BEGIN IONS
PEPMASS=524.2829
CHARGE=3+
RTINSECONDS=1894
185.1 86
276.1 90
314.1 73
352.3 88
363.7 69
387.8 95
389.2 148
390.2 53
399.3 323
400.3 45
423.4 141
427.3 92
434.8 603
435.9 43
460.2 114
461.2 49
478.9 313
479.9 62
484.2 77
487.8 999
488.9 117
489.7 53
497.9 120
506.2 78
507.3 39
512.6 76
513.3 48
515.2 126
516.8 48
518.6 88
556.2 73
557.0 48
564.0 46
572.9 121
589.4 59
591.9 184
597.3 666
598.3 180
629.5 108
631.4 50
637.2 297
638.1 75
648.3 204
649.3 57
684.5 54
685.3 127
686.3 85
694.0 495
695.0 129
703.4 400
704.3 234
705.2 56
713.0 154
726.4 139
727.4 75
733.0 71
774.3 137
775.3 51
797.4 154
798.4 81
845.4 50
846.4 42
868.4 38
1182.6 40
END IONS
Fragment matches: [(276.1, "y2"), (389.2, "y3"), (460.2, "y4"), (589.4, "y5"), (703.4, "y6"), (352.3, "y6(2+)"), (774.3, "y7"), (387.8, "y7(2+)"), (845.4, "y8"), (423.4, "y8(2+)"), (487.8, "y9(2+)"), (572.9, "y11(2+)"), (629.5, "y12(2+)"), (694.0, "y13(2+)"), (185.1, "b2"), (314.1, "b3"), (427.3, "b4"), (484.2, "b5"), (597.3, "b6"), (726.4, "b7"), (363.7, "b7(2+)"), (797.4, "b8"), (399.3, "b8(2+)"), (868.4, "b9"), (434.8, "b9(2+)"), (556.2, "b11(2+)"), (1182.6, "b12"), (591.9, "b12(2+)"), (648.3, "b13(2+)"), (713.0, "b14(2+)"), (478.9, "y9-18(2+)"), (518.6, "precursor-18(3+)"), (598.3, "b6 iso1"), (704.3, "y6 iso1"), (727.4, "b7 iso1"), (775.3, "y7 iso1"), (798.4, "b8 iso1")]
Call: ALEIGIEAANEAIEK (high)
Elemental formula: C68H115N17O25
Precursor mass error: +1.2 ppm
Order taken from the database: A1-L2

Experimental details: Sample from Eubacterium limosum. Sample details: strain: ATCC 8486; genome: CP019962.1; material: cells; treatment: gamma-butyrobetaine as growth substrate; dose: 50 mM; medium: defined anaerobic low salt medium. The proteins had been digested by trypsin. Measurements were performed with Orbitrap Fusion as the instrument. Fragment tolerance: 0.5 m/z.